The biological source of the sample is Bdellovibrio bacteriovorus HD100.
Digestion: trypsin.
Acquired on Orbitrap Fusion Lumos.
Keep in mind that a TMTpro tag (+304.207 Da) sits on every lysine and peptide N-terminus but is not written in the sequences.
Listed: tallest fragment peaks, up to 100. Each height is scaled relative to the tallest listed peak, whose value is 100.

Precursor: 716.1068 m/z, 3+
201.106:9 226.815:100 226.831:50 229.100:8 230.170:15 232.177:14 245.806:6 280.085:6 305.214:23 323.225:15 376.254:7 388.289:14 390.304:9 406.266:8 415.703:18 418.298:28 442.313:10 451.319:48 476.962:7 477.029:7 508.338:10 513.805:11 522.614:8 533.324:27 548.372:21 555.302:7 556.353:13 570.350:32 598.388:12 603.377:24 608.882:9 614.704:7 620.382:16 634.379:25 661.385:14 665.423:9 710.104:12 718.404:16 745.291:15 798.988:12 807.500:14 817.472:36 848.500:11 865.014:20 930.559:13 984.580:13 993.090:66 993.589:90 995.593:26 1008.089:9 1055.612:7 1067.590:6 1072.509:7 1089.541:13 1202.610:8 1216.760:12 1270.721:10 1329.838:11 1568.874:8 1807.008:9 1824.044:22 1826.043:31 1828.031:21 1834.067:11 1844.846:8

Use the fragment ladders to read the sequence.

Since the precursor at m/z 716.1068 has charge 3+, its neutral mass is 2145.299 Da.

For the y series, read from the C-terminus and start from water plus a proton (19.018):
y1 451.319: +432.301 = K(+304.21)
y? 1216.760: +765.441 = residues not identified by this step
y? 1329.838: +113.078 = L/I
The gap from the last y ion to the whole peptide (MH+) is 816.47, which corresponds to residues not identified by this step

The b ions, taken from the N-terminus, build up from a proton (1.007):
b1 418.298: +417.291 = L/I with the terminal +304.21
b2 533.324: +115.026 = D
b3 661.385: +128.061 = Q
b4 718.404: +57.019 = G
b5 817.472: +99.068 = V
b6 930.559: +113.087 = L/I

Combined: LDQGVL[765.441 Da]K. These steps give only the mass of each gap. Leu and Ile weigh the same, so both are written L.

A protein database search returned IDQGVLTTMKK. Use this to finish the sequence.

765.441 Da is TTMK(tmtpro), whose residues add up to 765.438.
Its calculated mass is 2145.301 Da, and the precursor gives 2145.299.

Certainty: near certain
Marked peaks:
305.214,tag ion
390.304,a1
418.298,b1
442.313,y2^2+
451.319,y1
533.324,b2
608.882,y5^2+
661.385,b3
665.423,y6^2+
710.104,parent-H2O^3+
718.404,b4
798.988,y9-NH3^2+
807.500,y9^2+
817.472,b5
848.500,b10^2+
865.014,y10^2+
930.559,b6
1216.760,y5
1329.838,y6